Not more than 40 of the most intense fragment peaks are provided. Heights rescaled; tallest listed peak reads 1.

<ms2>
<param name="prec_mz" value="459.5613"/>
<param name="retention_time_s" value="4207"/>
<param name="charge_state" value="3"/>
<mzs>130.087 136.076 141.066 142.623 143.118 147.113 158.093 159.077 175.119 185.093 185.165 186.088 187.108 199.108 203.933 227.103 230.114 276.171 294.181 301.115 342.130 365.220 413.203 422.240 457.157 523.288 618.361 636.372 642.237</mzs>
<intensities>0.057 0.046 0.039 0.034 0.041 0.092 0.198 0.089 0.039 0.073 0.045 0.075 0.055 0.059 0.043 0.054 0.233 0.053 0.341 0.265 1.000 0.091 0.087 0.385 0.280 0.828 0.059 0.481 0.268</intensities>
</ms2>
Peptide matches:
1. (+57.02)-GADPEDVITGAFK (prob. 0.75)
Fragment ions: 130.087 y1-NH3; 141.066 int(TG-H2O); 147.113 y1; 158.093 a2; 159.077 int(TG); 186.088 b2; 199.108 int(PE-CO); 227.103 int(PE); 230.114 int(TGA); 276.171 y2-H2O; 294.181 y2; 301.115 b3; 342.130 int(DPE); 365.220 y3; 422.240 y4; 457.157 int(DPED); 523.288 y5; 618.361 y6-H2O; 636.372 y6; 642.237 b6

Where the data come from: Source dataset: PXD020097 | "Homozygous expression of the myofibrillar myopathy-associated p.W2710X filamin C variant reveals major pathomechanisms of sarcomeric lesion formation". Organism of origin: Mus musculus. The study examines homozygous knock-in mice carrying the myofibrillar myopathy-associated filamin C p.W2711X truncation to uncover mechanisms of sarcomeric lesion formation. Type I and type II fibers were laser-microdissected from soleus muscle of homozygous and wild-type mice and compared by label-free spectral-counting proteomics. Experimental condition: material: soleus muscle fiber sarcoplasm, laser-microdissected; extract: tryptic digest. Digest: trypsin. Note that the instrument was Q Exactive.